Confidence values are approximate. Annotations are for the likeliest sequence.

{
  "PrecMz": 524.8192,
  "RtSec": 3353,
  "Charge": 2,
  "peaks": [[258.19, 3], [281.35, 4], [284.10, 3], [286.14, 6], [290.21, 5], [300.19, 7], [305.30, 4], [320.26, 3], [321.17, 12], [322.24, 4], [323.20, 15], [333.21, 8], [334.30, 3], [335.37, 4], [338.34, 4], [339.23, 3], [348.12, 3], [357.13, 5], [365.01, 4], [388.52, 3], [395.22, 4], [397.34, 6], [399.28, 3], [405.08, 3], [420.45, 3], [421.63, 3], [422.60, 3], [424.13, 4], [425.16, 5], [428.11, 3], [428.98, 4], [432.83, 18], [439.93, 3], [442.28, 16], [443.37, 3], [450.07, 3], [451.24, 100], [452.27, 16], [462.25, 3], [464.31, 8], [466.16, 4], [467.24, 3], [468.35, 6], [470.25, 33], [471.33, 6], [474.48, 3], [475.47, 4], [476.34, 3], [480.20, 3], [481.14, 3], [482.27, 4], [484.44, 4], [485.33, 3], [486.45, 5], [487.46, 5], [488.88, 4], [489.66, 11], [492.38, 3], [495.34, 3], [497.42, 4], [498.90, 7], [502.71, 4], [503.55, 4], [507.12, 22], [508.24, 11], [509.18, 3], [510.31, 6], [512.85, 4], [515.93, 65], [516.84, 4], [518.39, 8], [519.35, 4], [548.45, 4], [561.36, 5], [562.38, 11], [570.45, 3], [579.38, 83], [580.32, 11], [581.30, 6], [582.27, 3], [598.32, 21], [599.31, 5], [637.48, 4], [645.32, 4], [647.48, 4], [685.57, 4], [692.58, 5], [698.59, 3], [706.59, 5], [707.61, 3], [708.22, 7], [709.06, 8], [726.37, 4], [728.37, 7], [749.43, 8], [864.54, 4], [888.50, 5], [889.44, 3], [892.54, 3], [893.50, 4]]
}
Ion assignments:
y(1) +K(tmtpro) 451.24
y(2) +Q 579.38
y(4) +GL 749.43
y(5) +D 864.54
y(5)²⁺ 432.83
b(3) +LAD 300.19
b(4) +G 357.13
b(5) +L 470.25
b(6) +Q 598.32
y(2)-H2O 561.36
y(2)-NH3 562.38
a(5) 442.28
precursor-H2O²⁺ 515.93
b(5) M+1 471.33
b(6) M+1 599.31
Possible sequences:
  LADGLQK(tmtpro) (firm)
Mods: a TMTpro tag on K7; Elemental formula: C40[13C]7H82N10[15N]2O14; Calculated mass: 1047.6249 Da; Mass error: -1.0 ppm; Explained intensity: 48%; Bonds covered: 5 of 6; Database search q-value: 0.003; Species: Homo sapiens; Neutral mass: 1047.624 Da; Residues the ladder does not order: L1-A2

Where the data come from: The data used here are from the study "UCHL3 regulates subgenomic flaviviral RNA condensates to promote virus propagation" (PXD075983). The material is from Homo sapiens. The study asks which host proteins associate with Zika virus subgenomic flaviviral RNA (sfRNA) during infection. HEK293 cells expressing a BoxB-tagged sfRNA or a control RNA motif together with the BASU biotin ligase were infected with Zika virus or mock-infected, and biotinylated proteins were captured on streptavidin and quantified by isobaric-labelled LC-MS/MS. The proteins were cleaved with trypsin. Instrument used: Q Exactive HF. Fragmentation used: CID. Fragment masses are of low resolution, good to about 0.5 m/z.